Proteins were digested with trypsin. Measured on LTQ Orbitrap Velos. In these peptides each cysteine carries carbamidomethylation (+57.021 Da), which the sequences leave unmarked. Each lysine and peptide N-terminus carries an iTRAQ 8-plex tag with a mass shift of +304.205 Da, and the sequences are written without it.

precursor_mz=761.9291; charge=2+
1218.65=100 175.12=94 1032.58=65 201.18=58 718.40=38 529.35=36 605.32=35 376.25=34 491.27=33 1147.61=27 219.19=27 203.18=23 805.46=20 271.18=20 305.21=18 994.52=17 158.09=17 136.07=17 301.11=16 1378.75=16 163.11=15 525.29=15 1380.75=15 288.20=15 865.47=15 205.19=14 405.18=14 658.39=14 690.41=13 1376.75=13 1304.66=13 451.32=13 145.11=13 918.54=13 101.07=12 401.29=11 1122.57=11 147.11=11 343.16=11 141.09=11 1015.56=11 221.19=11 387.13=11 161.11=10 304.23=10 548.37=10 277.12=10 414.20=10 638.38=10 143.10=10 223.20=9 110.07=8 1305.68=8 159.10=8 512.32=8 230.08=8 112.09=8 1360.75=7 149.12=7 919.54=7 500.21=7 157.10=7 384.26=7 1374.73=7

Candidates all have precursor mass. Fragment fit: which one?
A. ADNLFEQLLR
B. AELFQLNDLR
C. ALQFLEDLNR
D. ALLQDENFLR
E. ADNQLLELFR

It is A, ADNLFEQLLR. b and y ions matched: 16 for A, 4 for B, 3 for C, 4 for D and 7 for E.

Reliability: high
Ions assigned: y1 175.12 | y2 288.20 | y3 401.29 | y4 529.35 | y5 658.39 | y6 805.46 | y7 918.54 | y8 1032.58 | y9 1147.61 | b1 376.25 | b2 491.27 | b3 605.32 | b4 718.40 | b5 865.47 | b6 994.52 | b7 1122.57 | y1-NH3 158.09 | y2-NH3 271.18 | y3-NH3 384.26 | y4-NH3 512.32 | y8-NH3 1015.56 | b8-NH3 1218.65 | a4 690.41 | int. DN 230.08 | int. FE 277.12 | int. DNL 343.16 | int. FEQ 405.18 | imm(Q) 101.07 | imm(R-NH3) 112.09